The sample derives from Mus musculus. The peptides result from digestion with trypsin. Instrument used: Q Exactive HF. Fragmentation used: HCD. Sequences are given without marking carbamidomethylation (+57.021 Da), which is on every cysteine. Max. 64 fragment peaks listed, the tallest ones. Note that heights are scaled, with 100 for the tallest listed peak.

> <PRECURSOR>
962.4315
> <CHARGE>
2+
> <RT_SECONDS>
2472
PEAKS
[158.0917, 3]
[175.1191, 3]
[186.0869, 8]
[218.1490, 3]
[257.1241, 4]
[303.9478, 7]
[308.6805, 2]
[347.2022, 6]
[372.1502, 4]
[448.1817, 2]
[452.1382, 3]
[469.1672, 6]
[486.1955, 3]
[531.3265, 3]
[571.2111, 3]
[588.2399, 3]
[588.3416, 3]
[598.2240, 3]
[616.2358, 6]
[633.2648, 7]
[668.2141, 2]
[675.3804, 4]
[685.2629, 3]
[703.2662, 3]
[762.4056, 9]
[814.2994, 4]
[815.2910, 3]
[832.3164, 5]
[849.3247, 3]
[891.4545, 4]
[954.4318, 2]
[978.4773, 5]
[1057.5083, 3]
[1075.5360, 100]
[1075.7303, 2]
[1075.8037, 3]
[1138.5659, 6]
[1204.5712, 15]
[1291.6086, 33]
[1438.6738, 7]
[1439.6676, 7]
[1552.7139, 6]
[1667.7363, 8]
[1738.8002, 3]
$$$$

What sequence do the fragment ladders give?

At charge 2+, a precursor m/z of 962.4315 gives a neutral mass of 1922.848 Da.

The y series is read from the C-terminus and starts from water plus a proton (19.018):
y1 175.1191: +156.1013 = R
y3 347.2022: +172.0831 = perhaps A + T (order unknown)
y5 531.3265: +184.1243 = perhaps A + L/I (order unknown)
y6 588.3416: +57.0151 = G
y7 675.3804: +87.0388 = S
y8 762.4056: +87.0252 = S
y9 891.4545: +129.0489 = E
y10 978.4773: +87.0228 = S
y11 1075.5360: +97.0587 = P
y12 1204.5712: +129.0352 = E
y13 1291.6086: +87.0374 = S
y14 1438.6738: +147.0652 = F
y15 1552.7139: +114.0401 = N
y16 1667.7363: +115.0224 = D
Between the last y ion and the whole peptide (MH+): 256.12 = maybe Q + Q

The b ladder begins at 1.007 (a proton) and is read from the N-terminus:
b2 186.0869: +185.0796 = perhaps A + N, or G + Q (order unknown)
b3 257.1241: +71.0372 = A
b4 372.1502: +115.0261 = D
b5 486.1955: +114.0453 = N
b6 633.2648: +147.0693 = F
b8 849.3247: +216.0599 = perhaps D + T, or E + S (order unknown)

Together the steps give <gap 185.0796>ADNFSEPSESSG<gap 184.1243><gap 172.0831>R, with each open stretch written as its mass.

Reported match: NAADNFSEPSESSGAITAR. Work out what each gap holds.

185.0796 = NA (calculated 185.080)
184.1243 = AI (calculated 184.121)
172.0831 = TA (calculated 172.085)
The peptide's calculated mass is 1922.861 Da.

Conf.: highly likely, 90%
Annotated peaks: a2+ = 158.0917 | y1+ = 175.1191 | b2+ = 186.0869 | b3+ = 257.1241 | y3+ = 347.2022 | b4+ = 372.1502 | internal ADNF = 448.1817 | b5-NH3+ = 469.1672 | b5+ = 486.1955 | y5+ = 531.3265 | y6+ = 588.3416 | b6-NH3+ = 616.2358 | b6+ = 633.2648 | y7+ = 675.3804 | b7-NH3+ = 703.2662 | y8+ = 762.4056 | b8-NH3+ = 832.3164 | b8+ = 849.3247 | y9+ = 891.4545 | y10+ = 978.4773 | y11-H2O+ = 1057.5083 | y11+ = 1075.5360 | y12+ = 1204.5712 | y13+ = 1291.6086 | y14+ = 1438.6738 | y14+ isotope = 1439.6676 | y15+ = 1552.7139 | y16+ = 1667.7363 | y17+ = 1738.8002